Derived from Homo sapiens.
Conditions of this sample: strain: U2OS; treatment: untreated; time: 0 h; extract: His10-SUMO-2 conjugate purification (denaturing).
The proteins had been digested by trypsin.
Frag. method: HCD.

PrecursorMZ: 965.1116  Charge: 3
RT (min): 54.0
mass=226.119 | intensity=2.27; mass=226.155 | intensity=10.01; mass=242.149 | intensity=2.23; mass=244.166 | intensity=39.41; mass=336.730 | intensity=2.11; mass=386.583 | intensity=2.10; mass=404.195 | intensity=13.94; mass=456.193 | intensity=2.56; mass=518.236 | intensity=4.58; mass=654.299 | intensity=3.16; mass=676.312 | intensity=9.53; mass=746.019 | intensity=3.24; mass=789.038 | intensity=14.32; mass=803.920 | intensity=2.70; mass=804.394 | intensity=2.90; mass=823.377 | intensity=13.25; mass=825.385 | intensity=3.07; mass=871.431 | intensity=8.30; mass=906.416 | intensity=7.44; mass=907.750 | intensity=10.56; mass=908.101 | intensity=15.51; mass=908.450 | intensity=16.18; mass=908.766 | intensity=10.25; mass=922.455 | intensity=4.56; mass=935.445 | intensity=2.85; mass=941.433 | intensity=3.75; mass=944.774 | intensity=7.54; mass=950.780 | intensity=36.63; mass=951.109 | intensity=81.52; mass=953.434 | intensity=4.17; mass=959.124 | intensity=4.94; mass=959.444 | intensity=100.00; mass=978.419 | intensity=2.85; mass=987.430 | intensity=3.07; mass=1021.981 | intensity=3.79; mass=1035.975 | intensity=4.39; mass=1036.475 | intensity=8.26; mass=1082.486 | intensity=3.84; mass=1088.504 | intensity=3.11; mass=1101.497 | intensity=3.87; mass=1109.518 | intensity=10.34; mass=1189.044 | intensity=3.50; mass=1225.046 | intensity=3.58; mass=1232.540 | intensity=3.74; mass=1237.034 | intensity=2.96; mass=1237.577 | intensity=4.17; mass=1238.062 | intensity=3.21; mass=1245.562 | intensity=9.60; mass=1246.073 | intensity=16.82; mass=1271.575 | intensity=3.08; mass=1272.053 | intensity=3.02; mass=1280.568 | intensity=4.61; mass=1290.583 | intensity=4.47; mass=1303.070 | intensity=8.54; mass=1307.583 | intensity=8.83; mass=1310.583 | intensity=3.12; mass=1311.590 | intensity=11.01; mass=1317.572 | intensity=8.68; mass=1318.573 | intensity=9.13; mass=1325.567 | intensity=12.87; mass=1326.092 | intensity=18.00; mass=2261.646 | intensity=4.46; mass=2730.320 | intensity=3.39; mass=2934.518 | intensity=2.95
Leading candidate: [+43.0058]-ELQDEGRSARLQC[+57.0215]PQC[+57.0215]VFGTNC[+57.0215]PK
Chance of being right: 0.90
Modified residues: carbamylation on the N-terminus, carbamidomethylation on C13, carbamidomethylation on C16 and carbamidomethylation on C22
Mass error: +2.2 ppm
Bond coverage: 8 of 23
Measured neutral mass: 2892.313 Da
Order not shown by the fragments: E1-C13, P14-Q15, G19-T20, P23-K24
Fragment ions: internal-PQ 226.119, y2-H2O 226.155, internal-LQ 242.149, y2 244.166, y3 404.195, y4 518.236, y11^2 654.299, y6 676.312, y7 823.377, b15^2 906.416, y8 922.455, parent-H2O^3 959.124, parent-NH3^3 959.444, b17^2 1035.975, b17^2 M+1 1036.475, y9 1082.486, b18^2 1109.518, b21-NH3^2 1237.034, b21^2 1245.562, b21^2 M+1 1246.073, y11-NH3 1290.583, y11 1307.583, b22^2 1325.567